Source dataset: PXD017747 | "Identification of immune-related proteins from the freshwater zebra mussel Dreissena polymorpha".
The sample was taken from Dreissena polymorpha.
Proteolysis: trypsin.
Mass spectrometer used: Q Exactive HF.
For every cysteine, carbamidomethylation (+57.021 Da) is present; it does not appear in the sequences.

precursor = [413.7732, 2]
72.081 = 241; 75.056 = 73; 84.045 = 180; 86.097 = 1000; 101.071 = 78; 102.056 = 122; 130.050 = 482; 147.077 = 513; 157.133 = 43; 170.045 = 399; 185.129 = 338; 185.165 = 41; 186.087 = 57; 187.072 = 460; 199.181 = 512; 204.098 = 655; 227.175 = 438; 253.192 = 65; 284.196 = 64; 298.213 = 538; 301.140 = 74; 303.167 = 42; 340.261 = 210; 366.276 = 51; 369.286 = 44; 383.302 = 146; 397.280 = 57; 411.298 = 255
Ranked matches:
1. LLLALVGQ [firm]
PTMs: none
Calculated mass: 825.5324 Da
Precursor mass error: -0.7 ppm
Matched intensity: 88%
Bond coverage: 6 of 7
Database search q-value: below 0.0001
Organism: Dreissena polymorpha
Precursor neutral mass: 825.532 Da
Stretches of unproven order: none
What each peak is:
72.081: immonium V
84.045: immonium Q-NH3
86.097: immonium L/I
101.071: immonium Q
130.050: y1-NH3+
147.077: y1+
157.133: LA-CO internal
185.129: LA internal
186.087: y2-H2O+
187.072: y2-NH3+
199.181: a2+
204.098: y2+
227.175: b2+
284.196: ALV internal
298.213: LLA internal
303.167: y3+
340.261: b3+
383.302: a4+
397.280: LALV internal
411.298: b4+